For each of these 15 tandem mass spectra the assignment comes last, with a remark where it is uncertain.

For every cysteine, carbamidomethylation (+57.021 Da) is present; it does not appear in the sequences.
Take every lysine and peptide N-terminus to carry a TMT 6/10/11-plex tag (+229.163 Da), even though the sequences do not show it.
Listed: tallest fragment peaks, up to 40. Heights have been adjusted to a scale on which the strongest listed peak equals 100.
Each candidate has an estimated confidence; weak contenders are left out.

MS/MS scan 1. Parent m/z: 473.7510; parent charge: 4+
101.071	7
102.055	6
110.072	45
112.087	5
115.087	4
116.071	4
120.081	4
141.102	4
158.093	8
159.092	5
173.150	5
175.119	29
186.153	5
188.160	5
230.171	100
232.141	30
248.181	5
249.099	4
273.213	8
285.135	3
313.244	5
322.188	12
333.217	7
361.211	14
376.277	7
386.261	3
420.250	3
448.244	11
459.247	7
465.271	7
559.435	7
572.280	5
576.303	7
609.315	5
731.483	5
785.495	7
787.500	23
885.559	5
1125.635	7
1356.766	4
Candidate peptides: {"MSQQKENEHFR": "firm"}
Chemical formula: C75[13C]8H132N22[15N]2O24S
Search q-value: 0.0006
Protein: Calcium-independent phospholipase A2-gamma (PNPLA8, Q9NP80)
Measured neutral mass: 1890.975 Da
Labelled peaks: 101.07 imm. Q, 102.06 imm. E, 110.07 imm. H, 112.09 imm. R-NH3, 120.08 imm. F, 158.09 y1-NH3+, 175.12 y1+, 230.17 tag ion, 322.19 y2+, 333.22 a1+, 361.21 b1+, 420.25 a2+, 448.24 b2+, 459.25 y3+, 576.30 b3+

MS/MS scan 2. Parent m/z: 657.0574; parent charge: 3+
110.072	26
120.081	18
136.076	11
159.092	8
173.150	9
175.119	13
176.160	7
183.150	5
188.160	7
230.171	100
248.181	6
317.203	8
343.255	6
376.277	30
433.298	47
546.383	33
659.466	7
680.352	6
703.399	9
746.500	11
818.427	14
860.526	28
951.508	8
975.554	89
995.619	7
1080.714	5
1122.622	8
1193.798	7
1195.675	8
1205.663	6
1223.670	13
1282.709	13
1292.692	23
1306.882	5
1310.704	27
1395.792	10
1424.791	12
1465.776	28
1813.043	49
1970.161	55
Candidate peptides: {"SAKDDFTSIIGK": "firm"}
Chemical formula: C80[13C]12H152N17[15N]3O26
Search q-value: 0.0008
Protein: NBAS subunit of NRZ tethering complex (NBAS, A2RRP1)
Measured neutral mass: 1968.150 Da
Labelled peaks: 120.08 imm. F, 230.17 tag ion, 317.20 b1+, 376.28 y1+, 433.30 y2+, 546.38 y3+, 659.47 y4+, 703.40 b9-H2O++, 746.50 y5+, 860.53 b4+, 975.55 b5+, 1122.62 b6+, 1195.68 a7+, 1205.66 b7-H2O+, 1223.67 b7+, 1282.71 a8+, 1292.69 b8-H2O+, 1310.70 b8+

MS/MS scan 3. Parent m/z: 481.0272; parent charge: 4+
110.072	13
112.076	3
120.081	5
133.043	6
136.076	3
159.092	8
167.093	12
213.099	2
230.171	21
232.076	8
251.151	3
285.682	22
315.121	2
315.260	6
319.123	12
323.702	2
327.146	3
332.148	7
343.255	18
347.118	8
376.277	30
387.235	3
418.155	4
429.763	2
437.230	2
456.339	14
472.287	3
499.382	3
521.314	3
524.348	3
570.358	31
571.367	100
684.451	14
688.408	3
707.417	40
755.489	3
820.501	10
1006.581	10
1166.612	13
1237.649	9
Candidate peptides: {"LLDICAAM(+15.99)GLLEK": "good"}
Chemical formula: C79[13C]8H151N17[15N]2O24S2
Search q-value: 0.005
Protein: Probable bifunctional dTTP/UTP pyrophosphatase/methyltransferase protein (ASMTL, O95671)
Measured neutral mass: 1920.080 Da
Labelled peaks: 133.04 imm. C(cam), 230.17 tag ion, 232.08 int. CA, 315.26 a1+, 343.26 b1+, 376.28 y1+, 456.34 b2+, 571.37 b3+, 684.45 b4+, 1006.58 y7+, 1237.65 y9+

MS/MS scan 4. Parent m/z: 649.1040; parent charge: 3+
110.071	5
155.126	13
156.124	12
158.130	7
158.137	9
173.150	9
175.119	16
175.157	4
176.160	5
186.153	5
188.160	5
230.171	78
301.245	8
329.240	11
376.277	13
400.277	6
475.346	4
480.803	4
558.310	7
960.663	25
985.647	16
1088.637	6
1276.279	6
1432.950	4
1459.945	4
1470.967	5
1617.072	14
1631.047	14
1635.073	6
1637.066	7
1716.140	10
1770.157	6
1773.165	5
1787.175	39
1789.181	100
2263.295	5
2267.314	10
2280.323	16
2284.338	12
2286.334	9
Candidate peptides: {"VAIKDKQVK": "firm"}
Chemical formula: C78[13C]16H165N17[15N]4O21
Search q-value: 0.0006
Protein: Mortality factor 4-like protein 1 (MORF4L1, Q9UBU8)
Measured neutral mass: 1944.290 Da
Labelled peaks: 230.17 tag ion, 301.25 a1+, 329.24 b1+, 376.28 y1+, 400.28 b2+, 475.35 y2+, 960.66 y4+, 985.65 b5+, 1432.95 y6+, 1470.97 b7+, 1617.07 y8+

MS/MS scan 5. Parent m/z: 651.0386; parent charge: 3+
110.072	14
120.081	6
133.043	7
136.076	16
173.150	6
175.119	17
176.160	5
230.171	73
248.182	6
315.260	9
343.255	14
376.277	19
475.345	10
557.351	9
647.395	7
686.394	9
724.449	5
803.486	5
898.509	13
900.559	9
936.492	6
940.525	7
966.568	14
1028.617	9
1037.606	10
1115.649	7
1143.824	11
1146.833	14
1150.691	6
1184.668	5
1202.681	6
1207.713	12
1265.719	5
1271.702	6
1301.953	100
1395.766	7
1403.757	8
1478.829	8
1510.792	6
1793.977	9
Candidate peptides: {"LVDEYSLNAGKQR": "good"}
Chemical formula: C80[13C]8H145N21[15N]2O26
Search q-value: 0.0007
Protein: Hexokinase-1 (HK1, P19367)
Measured neutral mass: 1950.094 Da
Labelled peaks: 136.08 imm. Y, 175.12 y1+, 230.17 tag ion, 315.26 a1+, 343.26 b1+, 557.35 b3+, 686.39 b4+, 936.49 b6+, 1265.72 y9+

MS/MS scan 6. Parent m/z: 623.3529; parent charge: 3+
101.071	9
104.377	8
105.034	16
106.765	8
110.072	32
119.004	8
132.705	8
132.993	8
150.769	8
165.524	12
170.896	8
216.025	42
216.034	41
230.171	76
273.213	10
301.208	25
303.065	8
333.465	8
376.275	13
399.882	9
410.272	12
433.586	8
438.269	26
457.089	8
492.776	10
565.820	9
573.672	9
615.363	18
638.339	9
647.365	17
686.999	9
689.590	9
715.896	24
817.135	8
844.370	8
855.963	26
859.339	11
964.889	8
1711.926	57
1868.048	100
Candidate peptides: {"AHHAACKEEK": "good"}
Chemical formula: C72[13C]12H137N20[15N]3O22S
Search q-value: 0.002
Protein: Protein kinase C and casein kinase substrate in neurons protein 2 (PACSIN2, Q9UNF0)
Measured neutral mass: 1867.037 Da
Labelled peaks: 110.07 imm. H, 230.17 tag ion, 273.21 a1+, 301.21 b1+, 376.28 y1+, 410.27 a2+, 438.27 b2+, 647.37 y7++, 715.90 y8++, 1868.05 parent+

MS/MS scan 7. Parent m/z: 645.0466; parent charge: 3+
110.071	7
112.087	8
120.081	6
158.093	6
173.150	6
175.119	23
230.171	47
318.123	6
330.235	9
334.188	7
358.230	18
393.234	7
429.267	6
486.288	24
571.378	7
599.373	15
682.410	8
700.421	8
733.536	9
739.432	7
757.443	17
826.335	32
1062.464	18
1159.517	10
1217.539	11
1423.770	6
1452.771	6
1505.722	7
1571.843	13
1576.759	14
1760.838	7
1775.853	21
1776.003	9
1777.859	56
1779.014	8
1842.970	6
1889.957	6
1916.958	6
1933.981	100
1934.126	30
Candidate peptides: {"YLHQQWDKK": "tentative", "EEISKMRELLAR": "speculative"}
Measured neutral mass: 1932.118 Da
Labelled peaks under the best match: 110.07 imm. H, 230.17 tag ion, 393.23 b1+, 733.54 y2+

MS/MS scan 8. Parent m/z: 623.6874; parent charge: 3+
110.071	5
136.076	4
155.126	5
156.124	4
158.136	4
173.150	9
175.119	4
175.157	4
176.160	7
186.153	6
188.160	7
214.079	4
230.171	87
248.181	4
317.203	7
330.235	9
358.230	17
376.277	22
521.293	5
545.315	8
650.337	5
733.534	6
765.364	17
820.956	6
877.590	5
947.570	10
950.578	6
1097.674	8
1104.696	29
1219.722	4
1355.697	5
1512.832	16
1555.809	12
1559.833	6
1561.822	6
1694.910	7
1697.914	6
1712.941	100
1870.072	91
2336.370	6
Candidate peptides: {"QYEDGQWKK": "firm"}
Chemical formula: C77[13C]12H136N17[15N]3O23
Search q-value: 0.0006
Protein: Myosin phosphatase Rho-interacting protein (MPRIP, Q6WCQ1)
Measured neutral mass: 1868.040 Da
Labelled peaks: 136.08 imm. Y, 230.17 tag ion, 330.24 a1+, 358.23 b1+, 376.28 y1+, 521.29 b2+, 650.34 b3+, 733.53 y2+, 765.36 b4+, 1104.70 y5+, 1219.72 y6+

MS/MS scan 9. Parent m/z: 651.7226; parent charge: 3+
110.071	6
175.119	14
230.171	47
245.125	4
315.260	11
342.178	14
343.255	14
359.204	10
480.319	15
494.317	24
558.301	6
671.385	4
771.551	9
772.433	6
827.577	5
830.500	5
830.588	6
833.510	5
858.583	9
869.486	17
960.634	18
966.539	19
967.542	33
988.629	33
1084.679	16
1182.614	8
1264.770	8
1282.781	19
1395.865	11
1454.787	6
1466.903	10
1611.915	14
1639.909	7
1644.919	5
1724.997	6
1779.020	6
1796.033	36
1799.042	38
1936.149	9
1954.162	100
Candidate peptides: {"IAKSEPPTLAQPSR": "firm"}
Chemical formula: C81[13C]8H151N21[15N]2O25
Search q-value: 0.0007
Protein: STE20-like serine/threonine-protein kinase (SLK, Q9H2G2)
Measured neutral mass: 1952.146 Da
Labelled peaks: 175.12 y1+, 230.17 tag ion, 245.13 y2-NH3+, 315.26 a1+, 342.18 y3-NH3+, 343.26 b1+, 359.20 y3+, 494.32 b5++, 558.30 y5+, 671.39 y6+, 771.55 b3+, 772.43 y7+, 830.59 a4+, 858.58 b4+, 869.49 y8+, 966.54 y9+, 1084.68 b6+, 1182.61 y11+, 1264.77 b8-H2O+, 1282.78 b8+, 1395.87 b9+, 1466.90 b10+

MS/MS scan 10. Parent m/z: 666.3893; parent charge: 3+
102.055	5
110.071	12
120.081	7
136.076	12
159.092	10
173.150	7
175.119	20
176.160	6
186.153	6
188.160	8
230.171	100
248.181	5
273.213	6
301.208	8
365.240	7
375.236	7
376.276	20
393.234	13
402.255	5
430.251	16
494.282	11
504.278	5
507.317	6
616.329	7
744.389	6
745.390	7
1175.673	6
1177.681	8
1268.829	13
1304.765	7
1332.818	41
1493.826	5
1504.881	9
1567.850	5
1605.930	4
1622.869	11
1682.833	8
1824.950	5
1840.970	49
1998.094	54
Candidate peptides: {"YTPLKENWMK": "firm"}
Chemical formula: C85[13C]12H152N17[15N]3O22S
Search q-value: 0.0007
Protein: RNA-binding protein PNO1 (PNO1, Q9NRX1)
Measured neutral mass: 1996.146 Da
Labelled peaks: 102.06 imm. E, 136.08 imm. Y, 159.09 imm. W, 230.17 tag ion, 365.24 a1+, 376.28 y1+, 393.23 b1+, 494.28 b2+, 507.32 y2+, 1304.77 b7+

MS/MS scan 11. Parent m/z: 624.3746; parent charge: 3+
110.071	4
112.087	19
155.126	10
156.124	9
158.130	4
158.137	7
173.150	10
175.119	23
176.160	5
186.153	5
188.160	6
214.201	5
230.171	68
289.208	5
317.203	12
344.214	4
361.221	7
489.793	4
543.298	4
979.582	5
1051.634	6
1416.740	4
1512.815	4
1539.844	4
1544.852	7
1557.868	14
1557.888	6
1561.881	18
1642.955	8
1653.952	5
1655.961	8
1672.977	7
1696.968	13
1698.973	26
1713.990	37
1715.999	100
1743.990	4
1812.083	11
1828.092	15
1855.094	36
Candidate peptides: {"NKYNTPKYR": "good"}
Chemical formula: C77[13C]12H142N19[15N]3O21
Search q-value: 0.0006
Protein: Large ribosomal subunit protein uL18 (RPL5, P46777)
Measured neutral mass: 1870.102 Da
Labelled peaks: 112.09 imm. R-NH3, 175.12 y1+, 230.17 tag ion, 344.21 b1+, 489.79 b4++, 1696.97 b8+

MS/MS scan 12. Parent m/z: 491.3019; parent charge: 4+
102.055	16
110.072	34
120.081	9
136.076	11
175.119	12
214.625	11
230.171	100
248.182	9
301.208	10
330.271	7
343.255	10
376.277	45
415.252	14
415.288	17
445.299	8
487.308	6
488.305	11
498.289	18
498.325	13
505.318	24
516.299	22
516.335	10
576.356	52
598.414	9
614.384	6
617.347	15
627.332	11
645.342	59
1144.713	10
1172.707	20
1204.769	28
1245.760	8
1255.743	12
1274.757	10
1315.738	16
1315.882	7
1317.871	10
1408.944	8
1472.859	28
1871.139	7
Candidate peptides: {"AGGTEIGKTLAEK": "firm"}
Chemical formula: C78[13C]12H155N18[15N]3O26
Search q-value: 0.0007
Protein: Zinc finger Ran-binding domain-containing protein 2 (ZRANB2, O95218)
Measured neutral mass: 1961.178 Da
Labelled peaks: 102.06 imm. E, 230.17 tag ion, 301.21 b1+, 376.28 y1+, 415.25 b3+, 415.29 int. GK, 487.31 y2-H2O+, 488.31 a4+, 498.29 b4-H2O+, 498.33 int. GKT-H2O, 505.32 y2+, 516.30 b4+, 516.34 int. GKT, 576.36 y3+, 617.35 a5+, 627.33 b5-H2O+, 645.34 b5+, 1144.71 a8+, 1172.71 b8+, 1204.77 y7+, 1255.74 b9-H2O+

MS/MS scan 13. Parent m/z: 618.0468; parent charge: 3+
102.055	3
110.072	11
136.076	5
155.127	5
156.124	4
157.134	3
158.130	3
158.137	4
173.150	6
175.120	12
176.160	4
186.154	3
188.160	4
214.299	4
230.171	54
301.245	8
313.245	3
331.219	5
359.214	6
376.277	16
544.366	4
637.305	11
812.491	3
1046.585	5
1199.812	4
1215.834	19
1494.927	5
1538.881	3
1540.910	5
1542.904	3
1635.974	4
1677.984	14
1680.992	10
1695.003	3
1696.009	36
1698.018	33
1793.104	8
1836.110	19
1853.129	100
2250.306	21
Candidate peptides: {"EYDALKAAKR": "good"}
Chemical formula: C75[13C]12H145N18[15N]3O22
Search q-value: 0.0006
Protein: Leucine-rich repeat-containing protein 59 (LRRC59, Q96AG4)
Measured neutral mass: 1851.119 Da
Labelled peaks: 102.06 imm. E, 136.08 imm. Y, 175.12 y1+, 230.17 tag ion, 331.22 a1+, 359.21 b1+, 637.31 b3+, 1215.83 y7+

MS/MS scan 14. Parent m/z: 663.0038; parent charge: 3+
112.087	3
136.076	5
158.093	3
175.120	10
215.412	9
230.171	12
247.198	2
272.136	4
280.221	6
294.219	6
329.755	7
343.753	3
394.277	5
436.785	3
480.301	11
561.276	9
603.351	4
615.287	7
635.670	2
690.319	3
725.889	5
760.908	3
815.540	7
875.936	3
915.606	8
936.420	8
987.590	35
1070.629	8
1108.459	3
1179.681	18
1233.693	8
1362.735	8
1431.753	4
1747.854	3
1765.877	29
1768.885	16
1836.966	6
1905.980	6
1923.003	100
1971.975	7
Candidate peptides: {"KVEGDM(+15.99)YESANNR": "firm"}
Chemical formula: C77[13C]8H137N21[15N]2O29S
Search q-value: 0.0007
Protein: Histone acetyltransferase p300 (EP300, Q09472)
Measured neutral mass: 1985.990 Da
Labelled peaks: 112.09 imm. R-NH3, 136.08 imm. Y, 158.09 y1-NH3+, 175.12 y1+, 230.17 tag ion, 272.14 y2-NH3+, 294.22 b1++, 343.75 b2++, 436.79 b4++, 561.28 y5+, 690.32 y6+, 815.54 b3+, 936.42 y8-CH4SO+, 987.59 b5+, 1070.63 b6-CH4SO+, 1233.69 b7-CH4SO+, 1362.74 b8-CH4SO+

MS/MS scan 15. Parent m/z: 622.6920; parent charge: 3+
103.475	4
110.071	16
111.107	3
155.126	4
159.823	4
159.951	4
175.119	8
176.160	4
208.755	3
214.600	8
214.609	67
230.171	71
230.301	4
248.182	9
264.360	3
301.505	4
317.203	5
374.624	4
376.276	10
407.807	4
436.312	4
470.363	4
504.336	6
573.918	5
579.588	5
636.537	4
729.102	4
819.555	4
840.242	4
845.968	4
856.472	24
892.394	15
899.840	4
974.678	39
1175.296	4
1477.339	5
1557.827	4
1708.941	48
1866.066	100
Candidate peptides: {"SEMEADIKAGK": "good"}
Chemical formula: C72[13C]12H143N16[15N]3O25S
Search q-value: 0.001
Protein: Protein PALS2 (PALS2, Q9NZW5)
Measured neutral mass: 1865.054 Da
Labelled peaks: 230.17 tag ion, 317.20 b1+, 376.28 y1+, 504.34 y3+, 892.39 b6+, 974.68 y5+, 1866.07 parent+

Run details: Sample from Homo sapiens. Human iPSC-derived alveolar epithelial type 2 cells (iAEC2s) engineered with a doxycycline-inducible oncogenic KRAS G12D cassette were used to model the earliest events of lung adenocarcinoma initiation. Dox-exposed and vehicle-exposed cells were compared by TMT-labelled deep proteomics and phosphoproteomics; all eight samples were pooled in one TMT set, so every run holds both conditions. Protease: trypsin. Instrument = Q Exactive HF-X. The peak lists were processed by MaxQuant, which moves fragments of known charge to their 1+ m/z.